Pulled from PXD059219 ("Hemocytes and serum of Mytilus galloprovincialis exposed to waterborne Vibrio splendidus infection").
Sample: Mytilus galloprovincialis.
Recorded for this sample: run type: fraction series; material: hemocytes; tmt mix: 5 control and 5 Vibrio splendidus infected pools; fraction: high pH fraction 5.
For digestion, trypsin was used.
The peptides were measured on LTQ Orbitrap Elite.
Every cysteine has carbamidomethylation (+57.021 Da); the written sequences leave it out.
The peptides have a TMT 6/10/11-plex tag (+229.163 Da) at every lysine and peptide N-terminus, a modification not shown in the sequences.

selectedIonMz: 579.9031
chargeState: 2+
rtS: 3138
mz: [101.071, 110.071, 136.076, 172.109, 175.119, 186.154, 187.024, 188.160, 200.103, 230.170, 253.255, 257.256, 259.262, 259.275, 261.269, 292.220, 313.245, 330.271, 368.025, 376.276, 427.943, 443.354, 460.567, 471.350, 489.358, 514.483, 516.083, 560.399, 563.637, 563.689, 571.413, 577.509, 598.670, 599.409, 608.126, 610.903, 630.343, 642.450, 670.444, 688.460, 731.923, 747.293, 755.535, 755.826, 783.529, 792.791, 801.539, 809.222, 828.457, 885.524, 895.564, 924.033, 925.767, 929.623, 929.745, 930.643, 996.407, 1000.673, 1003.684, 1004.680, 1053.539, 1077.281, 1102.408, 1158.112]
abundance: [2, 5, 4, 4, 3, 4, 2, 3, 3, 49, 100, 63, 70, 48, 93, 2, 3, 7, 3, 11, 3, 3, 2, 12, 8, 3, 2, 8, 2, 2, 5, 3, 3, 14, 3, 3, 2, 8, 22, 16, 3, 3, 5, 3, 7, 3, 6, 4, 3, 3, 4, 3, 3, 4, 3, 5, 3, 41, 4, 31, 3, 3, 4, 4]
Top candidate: no peptide assigned
Observed mass: 1157.792 Da